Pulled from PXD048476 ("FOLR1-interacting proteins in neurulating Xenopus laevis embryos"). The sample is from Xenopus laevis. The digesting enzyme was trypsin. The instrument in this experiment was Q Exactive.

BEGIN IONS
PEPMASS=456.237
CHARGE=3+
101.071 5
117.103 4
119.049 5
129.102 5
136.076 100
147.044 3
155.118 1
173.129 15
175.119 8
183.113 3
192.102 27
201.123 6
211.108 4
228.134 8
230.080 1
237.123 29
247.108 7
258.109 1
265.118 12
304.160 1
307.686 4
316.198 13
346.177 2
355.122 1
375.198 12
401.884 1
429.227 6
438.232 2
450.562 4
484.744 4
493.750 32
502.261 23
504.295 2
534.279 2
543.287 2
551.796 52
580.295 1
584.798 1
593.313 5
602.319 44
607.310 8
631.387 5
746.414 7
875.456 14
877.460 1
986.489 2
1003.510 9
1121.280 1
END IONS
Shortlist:
#1 YTVQEDKKAER: 0.99
PTMs: none
Chemical formula: C58H95N17O21
Calculated mass: 1365.6888 Da
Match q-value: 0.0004
Order taken from the database: none
Peak assignments:
* 175.119 = y1
* 304.160 = y2
* 375.198 = y3
* 631.387 = y5
* 316.198 = y5++
* 746.414 = y6
* 875.456 = y7
* 438.232 = y7++
* 1003.510 = y8
* 502.261 = y8++
* 551.796 = y9++
* 602.319 = y10++
* 401.884 = y10+++
* 265.118 = b2
* 307.686 = y5-NH3++
* 429.227 = y7-H2O++
* 986.489 = y8-NH3
* 493.750 = y8-NH3++
* 543.287 = y9-NH3++
* 593.313 = y10-H2O++
* 247.108 = b2-H2O
* 346.177 = b3-H2O
* 237.123 = a2
* 450.562 = parent-NH3+++
* 173.129 = internal-TV-CO
* 183.113 = internal-TV-H2O
* 201.123 = internal-TV
* 228.134 = internal-VQ
* 258.109 = internal-QE
* 101.071 = imm(Q)
* 136.076 = imm(Y)